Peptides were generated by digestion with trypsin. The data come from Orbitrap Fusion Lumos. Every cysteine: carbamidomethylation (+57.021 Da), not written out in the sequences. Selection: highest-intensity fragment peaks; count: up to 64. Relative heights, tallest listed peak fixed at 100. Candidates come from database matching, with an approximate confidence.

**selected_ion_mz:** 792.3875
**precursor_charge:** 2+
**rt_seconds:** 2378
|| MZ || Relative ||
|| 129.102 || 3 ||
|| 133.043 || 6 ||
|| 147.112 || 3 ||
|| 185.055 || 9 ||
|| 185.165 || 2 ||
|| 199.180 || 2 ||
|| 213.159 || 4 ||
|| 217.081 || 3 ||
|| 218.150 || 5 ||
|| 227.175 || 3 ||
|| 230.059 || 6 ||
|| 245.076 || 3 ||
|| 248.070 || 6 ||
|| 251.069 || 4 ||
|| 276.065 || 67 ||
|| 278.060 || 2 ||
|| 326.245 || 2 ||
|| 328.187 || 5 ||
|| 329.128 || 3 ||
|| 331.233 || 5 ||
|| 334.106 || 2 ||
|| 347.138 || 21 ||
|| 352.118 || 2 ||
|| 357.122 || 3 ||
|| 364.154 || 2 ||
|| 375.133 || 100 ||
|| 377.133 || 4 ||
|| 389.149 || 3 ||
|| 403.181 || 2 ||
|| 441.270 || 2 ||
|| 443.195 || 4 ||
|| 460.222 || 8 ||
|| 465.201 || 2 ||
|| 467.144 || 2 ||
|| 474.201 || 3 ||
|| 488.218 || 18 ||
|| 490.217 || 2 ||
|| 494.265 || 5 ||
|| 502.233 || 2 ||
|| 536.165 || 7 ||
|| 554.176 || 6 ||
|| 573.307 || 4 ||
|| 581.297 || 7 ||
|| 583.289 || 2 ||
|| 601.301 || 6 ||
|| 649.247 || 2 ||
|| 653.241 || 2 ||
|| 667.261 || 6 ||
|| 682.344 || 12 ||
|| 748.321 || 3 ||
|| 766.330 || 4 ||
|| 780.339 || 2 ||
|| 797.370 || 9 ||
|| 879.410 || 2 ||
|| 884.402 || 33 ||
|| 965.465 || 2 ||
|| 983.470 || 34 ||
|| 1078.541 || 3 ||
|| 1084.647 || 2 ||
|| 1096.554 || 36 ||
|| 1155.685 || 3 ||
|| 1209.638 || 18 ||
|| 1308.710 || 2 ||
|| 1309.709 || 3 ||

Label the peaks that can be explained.
  147.11 y1 +K
  218.15 y2 +A
  331.23 y3 +I
  494.27 y4 +M(diox)
  581.30 y5 +S
  682.34 y6 +T
  797.37 y7 +D
  884.40 y8 +S
  983.47 y9 +V
  1096.55 y10 +L
  1209.64 y11 +I
  1308.71 y12 +V
  276.07 b2 +CD
  375.13 b3 +V
  488.22 b4 +I
  601.30 b5 +L
  129.10 y1-H2O
  780.34 y7-NH3
  965.47 y9-H2O
  1078.54 y10-H2O
  357.12 b3-H2O
  583.29 b5-H2O
  133.04 a1
  248.07 a2
  347.14 a3
  460.22 a4
  573.31 a5
  185.17 int. VI-CO
  199.18 int. IL-CO
  213.16 int. VI
  217.08 int. DT
  227.18 int. IL
  251.07 int. SM(diox)
  326.25 int. VIL
  328.19 int. DVI
  334.11 int. TSM(diox)-H2O
  352.12 int. TSM(diox)
  364.15 int. SM(diox)I
  403.18 int. VSDT
  441.27 int. DVIL
  465.20 int. TSM(diox)I
  467.14 int. DTSM(diox)
  1309.71 y12 13C

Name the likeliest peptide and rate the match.
CDVILVSDTSM(diox)IAK (fairly high, 90%)

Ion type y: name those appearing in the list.
y1, y2, y3, y4, y5, y6, y7, y8, y9, y10, y11 and y12.

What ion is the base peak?
m/z 375.133 is labelled b3, which refers to the first 3 residues (CDV), charge 1+.

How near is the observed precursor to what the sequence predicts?
The expected m/z is 792.3864, making the error +1.4 ppm.

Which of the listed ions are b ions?
b2, b3, b4 and b5.